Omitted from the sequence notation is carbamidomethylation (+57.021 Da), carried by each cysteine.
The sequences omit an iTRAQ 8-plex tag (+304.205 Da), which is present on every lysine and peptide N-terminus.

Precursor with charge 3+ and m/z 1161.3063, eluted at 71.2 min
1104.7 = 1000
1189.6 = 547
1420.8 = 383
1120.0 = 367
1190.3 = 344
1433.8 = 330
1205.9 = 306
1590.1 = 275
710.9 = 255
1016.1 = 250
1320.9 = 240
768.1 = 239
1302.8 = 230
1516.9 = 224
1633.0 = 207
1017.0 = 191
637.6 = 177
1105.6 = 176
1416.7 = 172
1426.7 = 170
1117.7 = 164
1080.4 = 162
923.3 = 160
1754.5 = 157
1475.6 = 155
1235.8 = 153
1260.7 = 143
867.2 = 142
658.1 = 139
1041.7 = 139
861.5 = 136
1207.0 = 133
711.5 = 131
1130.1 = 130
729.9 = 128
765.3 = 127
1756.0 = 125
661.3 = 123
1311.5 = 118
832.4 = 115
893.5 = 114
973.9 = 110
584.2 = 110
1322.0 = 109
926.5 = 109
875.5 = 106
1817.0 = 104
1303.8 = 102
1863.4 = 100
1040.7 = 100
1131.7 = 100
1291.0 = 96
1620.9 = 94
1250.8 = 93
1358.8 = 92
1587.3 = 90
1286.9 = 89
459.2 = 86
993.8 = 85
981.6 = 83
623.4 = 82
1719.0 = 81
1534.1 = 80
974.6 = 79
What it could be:
- FVCAQLP(ox)NAVLESISVIDTPGILSGEK	tentative
Observed mass: 3480.897 Da
Identified fragments:
1104.7 = 1000 y8
1189.6 = 547 b19^2
1420.8 = 383 b10
1120.0 = 367 ?
1190.3 = 344 ?
1433.8 = 330 y11
1205.9 = 306 y9
1590.1 = 275 ?
710.9 = 255 ?
1016.1 = 250 b16-H2O^2
1320.9 = 240 y10
768.1 = 239 ?
1302.8 = 230 y10-H2O
1516.9 = 224 ?
1633.0 = 207 ?
1017.0 = 191 ?
637.6 = 177 y3
1105.6 = 176 y8 iso1
1416.7 = 172 ?
1426.7 = 170 ?
1117.7 = 164 ?
1080.4 = 162 ?
923.3 = 160 b14-H2O^2
1754.5 = 157 ?
1475.6 = 155 ?
1235.8 = 153 ?
1260.7 = 143 ?
867.2 = 142 y14^2
658.1 = 139 ?
1041.7 = 139 ?
861.5 = 136 ?
1207.0 = 133 y9 iso1
711.5 = 131 b3
1130.1 = 130 ?
729.9 = 128 ?
765.3 = 127 ?
1756.0 = 125 ?
661.3 = 123 ?
1311.5 = 118 ?
832.4 = 115 ?
893.5 = 114 b5-NH3
973.9 = 110 ?
584.2 = 110 ?
1322.0 = 109 y10 iso1
926.5 = 109 ?
875.5 = 106 b13^2
1817.0 = 104 ?
1303.8 = 102 y10-H2O iso1
1863.4 = 100 ?
1040.7 = 100 ?
1131.7 = 100 ?
1291.0 = 96 ?
1620.9 = 94 ?
1250.8 = 93 b8
1358.8 = 92 ?
1587.3 = 90 ?
1286.9 = 89 y22^2
459.2 = 86 ?
993.8 = 85 ?
981.6 = 83 ?
623.4 = 82 ?
1719.0 = 81 ?
1534.1 = 80 b11
974.6 = 79 y16^2

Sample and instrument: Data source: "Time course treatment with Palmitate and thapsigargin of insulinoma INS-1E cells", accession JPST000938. Taxonomy: Rattus rattus. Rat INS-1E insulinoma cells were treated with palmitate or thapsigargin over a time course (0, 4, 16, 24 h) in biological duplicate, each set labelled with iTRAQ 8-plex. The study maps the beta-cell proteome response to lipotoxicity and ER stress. The sample: material: INS-1E insulinoma cells; strain: INS-1E. Protein digestion was performed with trypsin. Acquisition: CID on LTQ Orbitrap Velos. Fragment m/z values are accurate only to about 0.5.